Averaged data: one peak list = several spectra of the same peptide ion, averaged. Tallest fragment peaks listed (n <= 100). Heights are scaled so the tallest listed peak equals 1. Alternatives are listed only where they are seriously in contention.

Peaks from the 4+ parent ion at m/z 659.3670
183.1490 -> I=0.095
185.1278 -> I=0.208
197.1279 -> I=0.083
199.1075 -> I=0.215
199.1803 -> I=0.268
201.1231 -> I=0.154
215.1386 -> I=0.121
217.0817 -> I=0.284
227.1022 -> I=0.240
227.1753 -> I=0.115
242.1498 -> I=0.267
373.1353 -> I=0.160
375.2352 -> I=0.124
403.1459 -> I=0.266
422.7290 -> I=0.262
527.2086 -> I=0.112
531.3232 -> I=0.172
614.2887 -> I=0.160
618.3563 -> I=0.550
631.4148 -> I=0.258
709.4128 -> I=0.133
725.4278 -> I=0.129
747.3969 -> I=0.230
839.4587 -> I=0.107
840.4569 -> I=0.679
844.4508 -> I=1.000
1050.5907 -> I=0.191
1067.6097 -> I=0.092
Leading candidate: LLADRGVDPLKLEQELPESGVSLR [0.90]
Elemental formula: C115H196N32O38
Calculated monoisotopic mass: 2633.4388 Da
Matched intensity: 76%
Backbone bonds with an ion: 10 of 23
Protein match: D-2-hydroxyglutarate dehydrogenase (ydiJ, P77748)
Species: Escherichia coli
Peak labels:
ion	m/z
y3	375.2352
y5	531.3232
y6	618.3563
y7	747.3969
y8	844.4508
y8 2+	422.7290
b2	227.1753
b7	725.4278
b8	840.4569
b10	1050.5907
b15 2+	839.4587
a2	199.1803
LA internal	185.1278
PE-CO internal	199.1075
SL internal	201.1231
ES internal	217.0817
PE internal	227.1022
PLKLEQ internal	709.4128

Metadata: The sample comes from Escherichia coli. The method of fragmentation was HCD.